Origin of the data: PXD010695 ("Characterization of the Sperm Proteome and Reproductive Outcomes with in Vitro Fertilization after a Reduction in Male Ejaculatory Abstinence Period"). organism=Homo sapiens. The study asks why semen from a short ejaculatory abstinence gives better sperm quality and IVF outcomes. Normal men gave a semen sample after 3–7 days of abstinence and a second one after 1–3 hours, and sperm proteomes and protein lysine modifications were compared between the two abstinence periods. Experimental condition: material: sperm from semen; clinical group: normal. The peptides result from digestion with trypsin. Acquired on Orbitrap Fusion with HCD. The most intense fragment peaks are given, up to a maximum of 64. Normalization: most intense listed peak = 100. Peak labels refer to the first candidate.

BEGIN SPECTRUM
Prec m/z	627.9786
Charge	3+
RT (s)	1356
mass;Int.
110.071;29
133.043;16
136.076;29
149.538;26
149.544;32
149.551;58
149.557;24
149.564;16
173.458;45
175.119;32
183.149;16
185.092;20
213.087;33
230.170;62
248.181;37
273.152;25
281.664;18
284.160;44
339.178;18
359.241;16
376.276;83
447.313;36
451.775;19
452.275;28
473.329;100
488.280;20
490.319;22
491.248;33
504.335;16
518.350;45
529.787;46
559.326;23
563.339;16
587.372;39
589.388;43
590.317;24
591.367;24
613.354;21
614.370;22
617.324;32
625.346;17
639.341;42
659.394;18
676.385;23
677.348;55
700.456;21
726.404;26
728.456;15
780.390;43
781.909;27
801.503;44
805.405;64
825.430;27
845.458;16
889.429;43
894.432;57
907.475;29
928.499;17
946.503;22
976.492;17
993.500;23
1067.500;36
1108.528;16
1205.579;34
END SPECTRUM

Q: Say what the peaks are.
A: 175.119 y1 | 359.241 y3 | 488.280 y4 | 617.324 y5 | 780.390 y6 | 894.432 y7 | 993.500 y8 | 1108.528 y9 | 1205.579 y10 | 491.248 b2 | 590.317 b3 | 677.348 b4 | 889.429 b6 | 613.354 b4-CH4SO | 825.430 b6-CH4SO | 284.160 internal VSP | 136.076 immonium Y | 230.170 whole tag

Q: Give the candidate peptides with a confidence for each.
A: (tmt)-M(ox)NVSPDVNYEELAR
Estimated confidence: 99%

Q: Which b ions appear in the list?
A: b2, b3, b4 and b6.

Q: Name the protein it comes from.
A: 26S proteasome regulatory subunit 6A (PSMC3, P17980), residues 373 to 386.

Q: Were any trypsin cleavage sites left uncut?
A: Zero.

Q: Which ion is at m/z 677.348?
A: m/z 677.348 is b4: the first 4 residues (MNVS), charge 1+.